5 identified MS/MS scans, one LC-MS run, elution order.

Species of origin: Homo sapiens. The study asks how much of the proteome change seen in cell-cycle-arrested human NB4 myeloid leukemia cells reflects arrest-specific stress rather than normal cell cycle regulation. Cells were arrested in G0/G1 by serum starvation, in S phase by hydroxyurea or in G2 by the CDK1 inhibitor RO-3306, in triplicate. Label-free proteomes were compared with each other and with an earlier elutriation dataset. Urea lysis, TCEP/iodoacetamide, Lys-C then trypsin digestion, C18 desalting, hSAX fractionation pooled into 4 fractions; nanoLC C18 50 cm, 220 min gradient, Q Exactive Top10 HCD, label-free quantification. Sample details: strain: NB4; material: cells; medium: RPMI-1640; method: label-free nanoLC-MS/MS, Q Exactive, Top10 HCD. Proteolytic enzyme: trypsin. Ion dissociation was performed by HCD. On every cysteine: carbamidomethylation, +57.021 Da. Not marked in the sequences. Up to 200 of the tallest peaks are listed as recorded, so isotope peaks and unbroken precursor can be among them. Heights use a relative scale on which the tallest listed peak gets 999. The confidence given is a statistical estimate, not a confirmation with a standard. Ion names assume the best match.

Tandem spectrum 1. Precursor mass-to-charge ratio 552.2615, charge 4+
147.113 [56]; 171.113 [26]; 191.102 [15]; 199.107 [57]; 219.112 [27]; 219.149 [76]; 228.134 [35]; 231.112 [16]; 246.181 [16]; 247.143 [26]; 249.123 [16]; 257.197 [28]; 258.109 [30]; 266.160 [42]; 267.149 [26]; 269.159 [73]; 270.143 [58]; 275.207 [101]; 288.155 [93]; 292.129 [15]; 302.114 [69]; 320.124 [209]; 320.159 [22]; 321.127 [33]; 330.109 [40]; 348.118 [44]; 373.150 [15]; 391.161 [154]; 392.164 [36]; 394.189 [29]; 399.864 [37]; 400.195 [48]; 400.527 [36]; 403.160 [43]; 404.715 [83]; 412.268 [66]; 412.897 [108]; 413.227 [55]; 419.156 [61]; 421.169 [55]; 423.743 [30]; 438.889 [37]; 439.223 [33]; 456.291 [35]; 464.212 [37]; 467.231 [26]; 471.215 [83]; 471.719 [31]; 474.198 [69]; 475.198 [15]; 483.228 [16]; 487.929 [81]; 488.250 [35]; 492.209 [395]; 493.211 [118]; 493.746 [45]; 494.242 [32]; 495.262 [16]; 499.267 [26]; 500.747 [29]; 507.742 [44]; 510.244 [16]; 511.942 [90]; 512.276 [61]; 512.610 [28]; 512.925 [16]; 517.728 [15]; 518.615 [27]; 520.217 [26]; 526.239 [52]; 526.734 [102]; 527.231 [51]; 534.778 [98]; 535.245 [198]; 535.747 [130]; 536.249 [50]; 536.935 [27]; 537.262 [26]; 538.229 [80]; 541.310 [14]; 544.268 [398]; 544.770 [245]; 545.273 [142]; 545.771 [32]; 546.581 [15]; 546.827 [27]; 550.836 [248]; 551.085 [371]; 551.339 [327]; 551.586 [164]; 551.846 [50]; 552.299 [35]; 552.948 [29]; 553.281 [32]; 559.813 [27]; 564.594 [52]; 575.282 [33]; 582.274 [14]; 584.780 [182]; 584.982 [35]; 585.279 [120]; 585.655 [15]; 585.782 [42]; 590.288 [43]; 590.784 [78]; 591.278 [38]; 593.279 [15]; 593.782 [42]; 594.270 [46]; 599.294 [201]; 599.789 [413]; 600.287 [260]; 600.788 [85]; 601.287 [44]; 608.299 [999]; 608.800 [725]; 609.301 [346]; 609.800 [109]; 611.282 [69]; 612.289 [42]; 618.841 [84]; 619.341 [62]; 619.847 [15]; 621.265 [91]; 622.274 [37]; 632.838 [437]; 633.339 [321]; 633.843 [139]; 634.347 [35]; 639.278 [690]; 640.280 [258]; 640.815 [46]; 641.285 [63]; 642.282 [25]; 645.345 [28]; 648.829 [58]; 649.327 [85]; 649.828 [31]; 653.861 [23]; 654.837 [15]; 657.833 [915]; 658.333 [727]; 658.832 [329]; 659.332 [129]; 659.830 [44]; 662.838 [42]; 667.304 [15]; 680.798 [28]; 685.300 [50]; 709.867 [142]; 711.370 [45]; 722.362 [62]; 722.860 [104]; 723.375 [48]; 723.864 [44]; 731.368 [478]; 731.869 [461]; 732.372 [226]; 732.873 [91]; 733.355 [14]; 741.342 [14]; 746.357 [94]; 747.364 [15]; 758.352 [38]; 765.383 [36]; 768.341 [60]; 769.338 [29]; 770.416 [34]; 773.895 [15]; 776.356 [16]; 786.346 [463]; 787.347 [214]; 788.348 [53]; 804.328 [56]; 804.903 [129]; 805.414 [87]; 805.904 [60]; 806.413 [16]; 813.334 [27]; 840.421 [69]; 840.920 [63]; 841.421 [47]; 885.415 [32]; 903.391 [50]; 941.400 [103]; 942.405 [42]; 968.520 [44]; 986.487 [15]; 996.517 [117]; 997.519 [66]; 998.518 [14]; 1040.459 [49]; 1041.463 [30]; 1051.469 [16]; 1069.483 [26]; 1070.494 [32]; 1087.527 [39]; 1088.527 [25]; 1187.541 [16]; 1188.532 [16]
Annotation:
| m/z | ion |
|---|---|
| 147.11 | y1 |
| 275.21 | y2 |
| 412.27 | y3 |
| 541.31 | y4 |
| 986.49 | y7 |
| 493.75 | y7^2 |
| 1087.53 | y8 |
| 544.27 | y8^2 |
| 608.30 | y9^2 |
| 657.83 | y10^2 |
| 438.89 | y10^3 |
| 731.37 | y11^2 |
| 804.90 | y12^2 |
| 536.94 | y12^3 |
| 840.42 | y13^2 |
| 257.20 | y2-H2O |
| 599.29 | y9-H2O^2 |
| 599.79 | y9-NH3^2 |
| 648.83 | y10-H2O^2 |
| 649.33 | y10-NH3^2 |
| 722.36 | y11-H2O^2 |
| 722.86 | y11-NH3^2 |
| 439.22 | y10^3 13C |
| 544.77 | y8^2 13C |
| 545.27 | y8^2 13C2 |
| 545.77 | y8^2 13C3 |
| 600.29 | y9-NH3^2 13C |
| 600.79 | y9-NH3^2 13C2 |
| 601.29 | y9-NH3^2 13C3 |
| 608.80 | y9^2 13C |
| 609.30 | y9^2 13C2 |
| 609.80 | y9^2 13C3 |
| 649.83 | y10-NH3^2 13C |
| 658.33 | y10^2 13C |
| 658.83 | y10^2 13C2 |
| 659.33 | y10^2 13C3 |
| 731.87 | y11^2 13C |
| 732.37 | y11^2 13C2 |
| 732.87 | y11^2 13C3 |
| 840.92 | y13^2 13C |
| 841.42 | y13^2 13C2 |
| 1088.53 | y8 13C |
Proposed peptides: {"(ac)-M(ox)SSYAFFVQTCREEHKK": "probable"}
Chemical formula: C96H144N26O30S2

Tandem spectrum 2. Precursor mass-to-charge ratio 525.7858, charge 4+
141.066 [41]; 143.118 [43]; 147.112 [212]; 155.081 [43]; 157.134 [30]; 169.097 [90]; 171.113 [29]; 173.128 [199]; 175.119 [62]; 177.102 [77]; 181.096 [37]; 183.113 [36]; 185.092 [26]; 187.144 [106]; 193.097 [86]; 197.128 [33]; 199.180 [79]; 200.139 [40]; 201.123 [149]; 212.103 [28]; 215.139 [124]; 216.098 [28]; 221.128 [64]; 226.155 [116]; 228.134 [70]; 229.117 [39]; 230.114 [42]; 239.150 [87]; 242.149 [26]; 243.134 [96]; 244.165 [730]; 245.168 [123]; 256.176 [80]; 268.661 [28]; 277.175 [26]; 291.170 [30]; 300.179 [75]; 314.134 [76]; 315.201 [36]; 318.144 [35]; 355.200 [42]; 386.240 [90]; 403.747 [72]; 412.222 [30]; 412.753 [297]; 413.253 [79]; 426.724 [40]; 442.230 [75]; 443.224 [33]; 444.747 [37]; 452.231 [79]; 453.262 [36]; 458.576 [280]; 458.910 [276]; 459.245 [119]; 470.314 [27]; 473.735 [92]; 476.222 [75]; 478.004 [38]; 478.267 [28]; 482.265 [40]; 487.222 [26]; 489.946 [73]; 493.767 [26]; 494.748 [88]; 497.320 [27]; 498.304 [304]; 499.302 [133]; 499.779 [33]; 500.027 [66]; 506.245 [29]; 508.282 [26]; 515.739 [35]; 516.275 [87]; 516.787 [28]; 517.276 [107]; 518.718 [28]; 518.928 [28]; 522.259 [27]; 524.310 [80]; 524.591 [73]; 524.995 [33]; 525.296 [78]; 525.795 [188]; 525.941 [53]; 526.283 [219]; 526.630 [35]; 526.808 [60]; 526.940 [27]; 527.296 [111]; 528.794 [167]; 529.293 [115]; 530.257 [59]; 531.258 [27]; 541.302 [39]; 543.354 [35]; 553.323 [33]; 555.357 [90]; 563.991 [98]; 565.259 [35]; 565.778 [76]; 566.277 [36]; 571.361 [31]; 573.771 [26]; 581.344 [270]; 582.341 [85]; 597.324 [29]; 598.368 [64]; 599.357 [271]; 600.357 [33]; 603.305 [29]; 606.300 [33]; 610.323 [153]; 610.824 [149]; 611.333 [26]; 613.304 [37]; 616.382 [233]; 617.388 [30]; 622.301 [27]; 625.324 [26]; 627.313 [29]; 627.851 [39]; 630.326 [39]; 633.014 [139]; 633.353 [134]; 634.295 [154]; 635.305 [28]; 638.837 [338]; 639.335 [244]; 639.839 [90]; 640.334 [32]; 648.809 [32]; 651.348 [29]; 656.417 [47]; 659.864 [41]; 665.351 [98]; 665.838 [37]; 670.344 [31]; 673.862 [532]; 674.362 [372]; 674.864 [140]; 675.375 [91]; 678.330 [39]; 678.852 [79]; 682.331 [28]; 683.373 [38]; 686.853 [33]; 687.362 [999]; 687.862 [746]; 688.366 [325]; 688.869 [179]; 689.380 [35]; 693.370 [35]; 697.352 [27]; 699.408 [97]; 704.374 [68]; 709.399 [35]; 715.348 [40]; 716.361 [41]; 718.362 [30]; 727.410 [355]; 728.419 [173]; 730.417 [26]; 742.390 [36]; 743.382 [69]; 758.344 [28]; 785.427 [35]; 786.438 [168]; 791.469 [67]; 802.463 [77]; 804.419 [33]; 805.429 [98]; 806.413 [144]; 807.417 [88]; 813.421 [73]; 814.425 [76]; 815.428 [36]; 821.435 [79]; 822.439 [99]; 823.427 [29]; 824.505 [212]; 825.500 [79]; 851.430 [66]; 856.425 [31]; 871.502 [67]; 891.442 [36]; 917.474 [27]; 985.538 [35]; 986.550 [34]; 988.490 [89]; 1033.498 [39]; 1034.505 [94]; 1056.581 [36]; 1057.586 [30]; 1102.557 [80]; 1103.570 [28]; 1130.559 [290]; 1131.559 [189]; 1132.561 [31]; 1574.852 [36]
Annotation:
| m/z | ion |
|---|---|
| 147.11 | y1 |
| 244.17 | y2 |
| 315.20 | y3 |
| 386.24 | y4 |
| 871.50 | y8 |
| 291.17 | y8^3 |
| 985.54 | y9 |
| 1056.58 | y10 |
| 528.79 | y10^2 |
| 610.32 | y11^2 |
| 638.84 | y12^2 |
| 687.36 | y13^2 |
| 458.58 | y13^3 |
| 256.18 | b2 |
| 498.30 | b4 |
| 599.36 | b5 |
| 300.18 | b5^2 |
| 727.41 | b6 |
| 665.84 | b12^2 |
| 226.16 | y2-H2O |
| 630.33 | y12-NH3^2 |
| 678.85 | y13-NH3^2 |
| 742.39 | y14-H2O^2 |
| 239.15 | b2-NH3 |
| 581.34 | b5-H2O |
| 709.40 | b6-H2O |
| 355.20 | b6-H2O^2 |
| 318.14 | PGY internal |
| 245.17 | y2 13C |
| 458.91 | y13^3 13C |
| 459.25 | y13^3 13C2 |
| 529.29 | y10^2 13C |
| 600.36 | b5 13C |
| 610.82 | y11^2 13C |
| 639.34 | y12^2 13C |
| 639.84 | y12^2 13C2 |
| 687.86 | y13^2 13C |
| 688.37 | y13^2 13C2 |
| 688.87 | y13^2 13C3 |
| 728.42 | b6 13C |
| 1057.59 | y10 13C |
Proposed peptides: {"VRIQ(deam)TQPGYANTLRDAAPK": "confident"}
Chemical formula: C91H150N28O29

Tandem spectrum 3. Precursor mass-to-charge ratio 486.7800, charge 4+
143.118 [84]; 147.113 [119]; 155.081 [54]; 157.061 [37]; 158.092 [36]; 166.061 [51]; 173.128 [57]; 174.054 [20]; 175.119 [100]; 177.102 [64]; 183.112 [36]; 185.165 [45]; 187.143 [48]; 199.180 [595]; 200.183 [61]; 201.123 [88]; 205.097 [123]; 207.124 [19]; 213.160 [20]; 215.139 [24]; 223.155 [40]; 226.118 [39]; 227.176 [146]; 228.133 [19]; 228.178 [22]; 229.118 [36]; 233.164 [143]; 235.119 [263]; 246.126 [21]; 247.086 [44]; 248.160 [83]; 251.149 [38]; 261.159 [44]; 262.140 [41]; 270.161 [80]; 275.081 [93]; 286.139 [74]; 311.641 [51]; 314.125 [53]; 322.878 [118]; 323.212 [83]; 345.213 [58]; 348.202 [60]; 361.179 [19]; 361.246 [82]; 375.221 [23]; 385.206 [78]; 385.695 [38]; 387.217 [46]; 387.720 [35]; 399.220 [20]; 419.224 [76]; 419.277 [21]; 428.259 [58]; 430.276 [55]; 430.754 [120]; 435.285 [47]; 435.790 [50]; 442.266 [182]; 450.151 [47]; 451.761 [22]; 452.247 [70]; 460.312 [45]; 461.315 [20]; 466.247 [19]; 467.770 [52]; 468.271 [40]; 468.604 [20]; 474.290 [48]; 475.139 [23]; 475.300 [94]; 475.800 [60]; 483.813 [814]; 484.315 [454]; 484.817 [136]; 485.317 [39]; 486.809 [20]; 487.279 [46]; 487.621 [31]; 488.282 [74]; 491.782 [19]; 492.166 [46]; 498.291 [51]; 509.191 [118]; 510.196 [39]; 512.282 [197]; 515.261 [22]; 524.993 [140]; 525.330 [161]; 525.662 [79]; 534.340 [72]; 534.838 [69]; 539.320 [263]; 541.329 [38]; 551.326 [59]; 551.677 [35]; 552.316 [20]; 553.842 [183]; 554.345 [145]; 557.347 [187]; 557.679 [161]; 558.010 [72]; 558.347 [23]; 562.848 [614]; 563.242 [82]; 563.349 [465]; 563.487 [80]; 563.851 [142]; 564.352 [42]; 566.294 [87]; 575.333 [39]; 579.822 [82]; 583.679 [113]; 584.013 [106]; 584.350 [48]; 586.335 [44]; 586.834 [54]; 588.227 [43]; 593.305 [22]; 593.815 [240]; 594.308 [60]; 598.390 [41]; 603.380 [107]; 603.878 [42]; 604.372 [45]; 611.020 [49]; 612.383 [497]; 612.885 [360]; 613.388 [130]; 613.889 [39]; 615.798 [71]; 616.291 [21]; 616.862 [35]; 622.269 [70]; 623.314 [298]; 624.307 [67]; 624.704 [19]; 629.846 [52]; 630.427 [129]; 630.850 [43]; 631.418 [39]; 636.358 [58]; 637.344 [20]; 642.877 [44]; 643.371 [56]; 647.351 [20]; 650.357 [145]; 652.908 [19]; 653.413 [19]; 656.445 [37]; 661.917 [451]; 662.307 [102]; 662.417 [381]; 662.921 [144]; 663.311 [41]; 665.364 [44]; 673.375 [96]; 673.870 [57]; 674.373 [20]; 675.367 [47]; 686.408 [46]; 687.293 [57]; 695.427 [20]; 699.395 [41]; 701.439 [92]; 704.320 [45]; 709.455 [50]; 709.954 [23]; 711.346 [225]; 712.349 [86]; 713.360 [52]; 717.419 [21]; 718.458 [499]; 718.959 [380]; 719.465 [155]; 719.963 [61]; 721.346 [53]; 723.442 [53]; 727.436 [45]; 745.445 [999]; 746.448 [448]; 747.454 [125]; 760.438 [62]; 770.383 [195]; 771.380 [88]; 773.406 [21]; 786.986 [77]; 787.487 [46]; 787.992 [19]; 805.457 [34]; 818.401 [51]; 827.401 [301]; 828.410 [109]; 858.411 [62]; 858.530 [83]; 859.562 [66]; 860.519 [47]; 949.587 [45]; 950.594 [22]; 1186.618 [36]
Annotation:
| m/z | ion |
|---|---|
| 175.12 | y1 |
| 430.28 | y4 |
| 656.45 | y6 |
| 435.29 | y8^2 |
| 483.81 | y9^2 |
| 322.88 | y9^3 |
| 534.34 | y10^2 |
| 562.85 | y11^2 |
| 612.38 | y12^2 |
| 661.92 | y13^2 |
| 718.46 | y14^2 |
| 786.99 | y15^2 |
| 524.99 | y15^3 |
| 557.35 | y16^3 |
| 275.08 | b2 |
| 509.19 | b4 |
| 311.64 | b5^2 |
| 721.35 | b6 |
| 361.18 | b6^2 |
| 158.09 | y1-NH3 |
| 949.59 | y9-NH3 |
| 475.30 | y9-NH3^2 |
| 525.33 | y10-H2O^2 |
| 553.84 | y11-H2O^2 |
| 603.38 | y12-H2O^2 |
| 652.91 | y13-H2O^2 |
| 709.46 | y14-H2O^2 |
| 492.17 | b4-NH3 |
| 704.32 | b6-NH3 |
| 247.09 | a2 |
| 348.20 | PHI internal |
| 323.21 | y9^3 13C |
| 435.79 | y8^2 13C |
| 475.80 | y9-NH3^2 13C |
| 484.32 | y9^2 13C |
| 484.82 | y9^2 13C2 |
| 485.32 | y9^2 13C3 |
| 510.20 | b4 13C |
| 534.84 | y10^2 13C |
| 554.35 | y11-H2O^2 13C |
| 557.68 | y16^3 13C |
| 558.01 | y16^3 13C2 |
| 558.35 | y16^3 13C3 |
| 563.35 | y11^2 13C |
| 563.85 | y11^2 13C2 |
| 564.35 | y11^2 13C3 |
| 603.88 | y12-H2O^2 13C |
| 612.89 | y12^2 13C |
| 613.39 | y12^2 13C2 |
| 613.89 | y12^2 13C3 |
| 653.41 | y13-H2O^2 13C |
| 662.42 | y13^2 13C |
| 662.92 | y13^2 13C2 |
| 709.95 | y14-H2O^2 13C |
| 718.96 | y14^2 13C |
| 719.47 | y14^2 13C2 |
| 719.96 | y14^2 13C3 |
| 787.49 | y15^2 13C |
| 787.99 | y15^2 13C2 |
| 950.59 | y9-NH3 13C |
Proposed peptides: {"NCPHIVVGTPGRILALAR": "confident"}
Chemical formula: C85H146N28O22S

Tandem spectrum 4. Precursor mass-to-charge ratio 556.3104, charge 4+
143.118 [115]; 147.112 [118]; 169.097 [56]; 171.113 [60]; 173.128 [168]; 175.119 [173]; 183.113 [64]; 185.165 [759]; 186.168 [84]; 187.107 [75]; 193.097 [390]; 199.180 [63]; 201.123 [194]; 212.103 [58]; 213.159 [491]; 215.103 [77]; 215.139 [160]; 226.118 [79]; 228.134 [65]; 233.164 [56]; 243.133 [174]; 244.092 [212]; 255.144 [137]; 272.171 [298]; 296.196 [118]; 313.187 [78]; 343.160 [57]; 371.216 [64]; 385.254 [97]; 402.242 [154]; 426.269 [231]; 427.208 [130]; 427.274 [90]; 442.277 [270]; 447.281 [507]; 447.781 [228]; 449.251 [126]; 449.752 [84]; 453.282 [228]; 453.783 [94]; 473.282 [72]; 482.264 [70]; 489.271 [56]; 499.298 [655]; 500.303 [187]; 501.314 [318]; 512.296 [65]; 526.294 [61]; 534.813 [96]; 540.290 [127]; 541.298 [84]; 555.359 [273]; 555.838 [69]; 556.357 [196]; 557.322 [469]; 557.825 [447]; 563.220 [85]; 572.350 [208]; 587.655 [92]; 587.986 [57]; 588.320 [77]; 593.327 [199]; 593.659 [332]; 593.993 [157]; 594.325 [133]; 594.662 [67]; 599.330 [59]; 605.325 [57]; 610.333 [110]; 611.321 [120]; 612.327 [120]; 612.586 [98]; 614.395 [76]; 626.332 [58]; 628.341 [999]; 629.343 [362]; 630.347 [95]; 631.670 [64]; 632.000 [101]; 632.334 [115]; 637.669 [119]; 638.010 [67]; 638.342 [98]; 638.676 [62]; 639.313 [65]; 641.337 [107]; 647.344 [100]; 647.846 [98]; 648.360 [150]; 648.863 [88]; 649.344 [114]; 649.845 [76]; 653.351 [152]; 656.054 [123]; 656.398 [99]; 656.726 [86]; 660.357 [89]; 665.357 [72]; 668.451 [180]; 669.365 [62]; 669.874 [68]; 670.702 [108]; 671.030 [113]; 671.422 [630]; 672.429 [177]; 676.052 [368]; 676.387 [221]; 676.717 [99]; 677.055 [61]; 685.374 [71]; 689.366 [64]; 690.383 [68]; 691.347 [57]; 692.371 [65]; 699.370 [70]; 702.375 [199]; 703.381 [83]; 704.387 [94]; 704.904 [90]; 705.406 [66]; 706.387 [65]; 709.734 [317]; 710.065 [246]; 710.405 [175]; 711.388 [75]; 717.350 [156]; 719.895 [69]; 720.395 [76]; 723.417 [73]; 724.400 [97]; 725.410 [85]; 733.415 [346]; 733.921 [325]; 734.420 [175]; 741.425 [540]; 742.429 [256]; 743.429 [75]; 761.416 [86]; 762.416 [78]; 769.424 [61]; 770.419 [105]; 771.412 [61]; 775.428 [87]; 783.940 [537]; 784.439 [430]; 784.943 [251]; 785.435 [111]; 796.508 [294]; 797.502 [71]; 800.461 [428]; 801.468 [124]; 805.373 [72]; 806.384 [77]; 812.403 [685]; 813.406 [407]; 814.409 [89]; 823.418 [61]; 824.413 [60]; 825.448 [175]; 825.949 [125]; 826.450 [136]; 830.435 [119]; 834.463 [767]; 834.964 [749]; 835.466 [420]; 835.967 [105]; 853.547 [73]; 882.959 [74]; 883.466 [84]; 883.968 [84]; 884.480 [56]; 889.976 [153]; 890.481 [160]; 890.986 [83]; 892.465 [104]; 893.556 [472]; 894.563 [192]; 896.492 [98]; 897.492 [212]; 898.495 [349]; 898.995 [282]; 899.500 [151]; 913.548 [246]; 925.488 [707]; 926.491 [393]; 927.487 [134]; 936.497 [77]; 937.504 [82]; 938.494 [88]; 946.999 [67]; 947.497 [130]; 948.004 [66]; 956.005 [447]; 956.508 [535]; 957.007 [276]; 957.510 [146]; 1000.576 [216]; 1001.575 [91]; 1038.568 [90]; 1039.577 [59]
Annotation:
| m/z | ion |
|---|---|
| 147.11 | y1 |
| 825.45 | y6 |
| 896.49 | y7 |
| 648.36 | y11^2 |
| 704.90 | y12^2 |
| 733.42 | y13^2 |
| 489.27 | y13^3 |
| 783.94 | y14^2 |
| 834.46 | y15^2 |
| 898.50 | y16^2 |
| 599.33 | y16^3 |
| 956.01 | y17^2 |
| 637.67 | y17^3 |
| 670.70 | y18^3 |
| 213.16 | b2 |
| 1038.57 | b19^2 |
| 724.40 | y13-H2O^2 |
| 775.43 | y14-NH3^2 |
| 889.98 | y16-NH3^2 |
| 947.00 | y17-H2O^2 |
| 947.50 | y17-NH3^2 |
| 638.34 | b6-H2O |
| 605.33 | b12-H2O^2 |
| 690.38 | b14-H2O^2 |
| 185.17 | a2 |
| 228.13 | GVA internal |
| 343.16 | VDQ internal |
| 186.17 | a2 13C |
| 648.86 | y11^2 13C |
| 705.41 | y12^2 13C |
| 733.92 | y13^2 13C |
| 734.42 | y13^2 13C2 |
| 784.44 | y14^2 13C |
| 784.94 | y14^2 13C2 |
| 826.45 | y6 13C |
| 834.96 | y15^2 13C |
| 835.47 | y15^2 13C2 |
| 835.97 | y15^2 13C3 |
| 890.48 | y16-NH3^2 13C |
| 890.99 | y16-NH3^2 13C2 |
| 899.00 | y16^2 13C |
| 899.50 | y16^2 13C2 |
| 948.00 | y17-NH3^2 13C |
| 956.51 | y17^2 13C |
| 957.01 | y17^2 13C2 |
| 957.51 | y17^2 13C3 |
Proposed peptides: {"VLVDQTTGLSRGVAFIRFDK": "confident"}
Chemical formula: C100H164N28O29

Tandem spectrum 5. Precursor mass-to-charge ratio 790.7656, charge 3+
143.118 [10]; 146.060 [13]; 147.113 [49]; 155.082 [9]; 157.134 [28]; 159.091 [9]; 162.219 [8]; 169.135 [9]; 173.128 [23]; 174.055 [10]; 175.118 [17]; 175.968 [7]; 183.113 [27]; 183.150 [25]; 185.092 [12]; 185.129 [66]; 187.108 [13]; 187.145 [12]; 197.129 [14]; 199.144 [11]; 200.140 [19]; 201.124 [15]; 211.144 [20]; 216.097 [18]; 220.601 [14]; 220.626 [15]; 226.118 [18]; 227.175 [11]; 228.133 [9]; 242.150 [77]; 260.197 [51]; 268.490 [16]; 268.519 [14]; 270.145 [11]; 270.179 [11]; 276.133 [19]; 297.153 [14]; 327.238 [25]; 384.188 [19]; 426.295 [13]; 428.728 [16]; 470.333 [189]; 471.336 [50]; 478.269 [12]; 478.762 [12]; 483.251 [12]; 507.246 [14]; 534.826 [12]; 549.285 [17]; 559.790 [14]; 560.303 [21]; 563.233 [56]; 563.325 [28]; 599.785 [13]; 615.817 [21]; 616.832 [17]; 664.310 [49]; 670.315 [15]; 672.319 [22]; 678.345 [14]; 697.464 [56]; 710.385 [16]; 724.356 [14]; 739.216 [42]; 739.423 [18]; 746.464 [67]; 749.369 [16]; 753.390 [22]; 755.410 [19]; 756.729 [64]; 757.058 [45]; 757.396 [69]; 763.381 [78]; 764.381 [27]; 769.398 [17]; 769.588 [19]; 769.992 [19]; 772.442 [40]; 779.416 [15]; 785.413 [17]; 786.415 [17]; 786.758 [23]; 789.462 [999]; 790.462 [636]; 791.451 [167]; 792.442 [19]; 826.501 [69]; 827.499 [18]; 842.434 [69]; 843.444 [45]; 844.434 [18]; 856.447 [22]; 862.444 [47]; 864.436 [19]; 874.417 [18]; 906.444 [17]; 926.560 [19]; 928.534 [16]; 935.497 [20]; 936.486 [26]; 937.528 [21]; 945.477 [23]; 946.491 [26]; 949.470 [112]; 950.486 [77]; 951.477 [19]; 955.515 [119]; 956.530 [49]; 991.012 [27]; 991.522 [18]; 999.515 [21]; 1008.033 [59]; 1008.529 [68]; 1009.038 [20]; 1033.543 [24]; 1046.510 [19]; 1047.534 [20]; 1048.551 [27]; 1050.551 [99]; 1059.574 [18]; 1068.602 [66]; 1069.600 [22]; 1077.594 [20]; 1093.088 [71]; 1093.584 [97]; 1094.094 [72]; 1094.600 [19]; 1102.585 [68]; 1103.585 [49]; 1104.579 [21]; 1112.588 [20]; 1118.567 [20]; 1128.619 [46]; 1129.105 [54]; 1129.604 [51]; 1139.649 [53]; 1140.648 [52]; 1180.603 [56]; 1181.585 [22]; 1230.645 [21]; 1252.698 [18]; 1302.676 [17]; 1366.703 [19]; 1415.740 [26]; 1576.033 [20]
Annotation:
| m/z | ion |
|---|---|
| 147.11 | y1 |
| 260.20 | y2 |
| 187.15 | y3^2 |
| 470.33 | y4 |
| 697.46 | y6 |
| 826.50 | y7 |
| 1068.60 | y9 |
| 1139.65 | y10 |
| 1008.03 | y17^2 |
| 1093.09 | y19^2 |
| 1128.62 | y20^2 |
| 185.13 | b2 |
| 242.15 | b3 |
| 785.41 | b7 |
| 856.45 | b8 |
| 428.73 | b8^2 |
| 955.52 | b9 |
| 478.27 | b9^2 |
| 1102.59 | b10 |
| 1230.65 | b11 |
| 615.82 | b11^2 |
| 1415.74 | b13 |
| 950.49 | b17^2 |
| 937.53 | y8-NH3 |
| 999.52 | y17-NH3^2 |
| 763.38 | b14-H2O^2 |
| 157.13 | a2 |
| 183.15 | LP-CO internal |
| 200.14 | NL-CO internal |
| 211.14 | LP internal |
| 227.18 | IL internal |
| 228.13 | NL internal |
| 276.13 | FQ internal |
| 471.34 | y4 13C |
| 786.42 | b7 13C |
| 827.50 | y7 13C |
| 1008.53 | y17^2 13C |
| 1009.04 | y17^2 13C2 |
| 1069.60 | y9 13C |
| 1093.58 | y19^2 13C |
| 1094.09 | y19^2 13C2 |
| 1094.60 | y19^2 13C3 |
| 1103.59 | b10 13C |
| 1104.58 | b10 13C2 |
| 1140.65 | y10 13C |
Proposed peptides: {"IAGLCNRAVFQANQENLPILK selected as M+1": "probable"}
Chemical formula: C104H173N31O30S